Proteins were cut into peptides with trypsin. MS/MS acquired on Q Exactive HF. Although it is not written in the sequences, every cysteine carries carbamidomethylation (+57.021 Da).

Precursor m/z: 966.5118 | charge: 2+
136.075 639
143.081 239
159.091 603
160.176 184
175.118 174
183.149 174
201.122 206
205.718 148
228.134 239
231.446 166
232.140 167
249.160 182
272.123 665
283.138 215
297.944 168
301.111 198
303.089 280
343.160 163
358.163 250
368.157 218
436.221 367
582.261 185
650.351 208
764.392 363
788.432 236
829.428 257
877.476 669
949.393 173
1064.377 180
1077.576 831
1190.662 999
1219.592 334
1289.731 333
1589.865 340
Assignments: 436.221 [y(4)] | 650.351 [y(6)] | 764.392 [y(7)] | 877.476 [y(8)] | 1190.662 [y(11)] | 1289.731 [y(12)] | 1589.865 [y(16)] | 143.081 [b(2)] | 272.123 [b(3)] | 343.160 [b(4)] | 201.122 [LS internal] | 228.134 [IN internal] | 301.111 [GGAD internal]
Sequence: AAEAGGADVLSLINTLTGMK
Probability: 90%
Precursor error: +2.9 ppm; Explained intensity: 46%; Bond coverage: 9 of 19; Observed mass: 1931.009 Da